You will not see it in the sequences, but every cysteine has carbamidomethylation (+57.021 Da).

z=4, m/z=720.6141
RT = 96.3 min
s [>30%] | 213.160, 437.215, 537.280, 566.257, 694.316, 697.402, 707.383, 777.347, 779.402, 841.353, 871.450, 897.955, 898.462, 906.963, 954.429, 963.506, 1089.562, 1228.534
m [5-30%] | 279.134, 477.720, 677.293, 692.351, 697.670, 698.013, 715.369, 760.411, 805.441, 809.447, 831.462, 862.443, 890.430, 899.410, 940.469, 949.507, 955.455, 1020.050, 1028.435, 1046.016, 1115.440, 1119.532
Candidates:
* LANHGQAILCTIHQPSAILM[Oxidation]QEFDR: 0.90
Modifications: oxidation on M20 | Mass error: +1.9 ppm | Intensity explained: 56% | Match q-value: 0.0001 | Organism: Saccharomyces cerevisiae
Fragment matches: 437.215 y3 | 566.257 y4 | 694.316 y5 | 841.353 y6 | 954.429 y7 | 477.720 y7^2 | 692.351 b7 | 805.441 b8 | 715.369 b13^2 | 779.402 b14^2 | 871.450 b16^2 | 906.963 b17^2 | 963.506 b18^2 | 1020.050 b19^2 | 677.293 y5-NH3 | 862.443 b16-H2O^2 | 897.955 b17-H2O^2 | 898.462 b17-H2O^2 13C

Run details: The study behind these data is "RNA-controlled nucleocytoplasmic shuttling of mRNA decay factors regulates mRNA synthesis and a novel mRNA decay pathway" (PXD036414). Derived from Saccharomyces cerevisiae. The study asks how nucleocytoplasmic shuttling of the yeast mRNA decay factor Xrn1, imported by the karyopherin Kap120 through two nuclear localization sequences, controls mRNA synthesis and decay. Proteomics runs profile the interactome of FLAG-tagged Xrn1 purified from yeast. Experimental condition: treatment: anti-FLAG pull-down (bait Xrn1-FLAG); extract: SDS-PAGE in-gel tryptic digest. Digestion: trypsin. Run on Q Exactive, fragmented with HCD.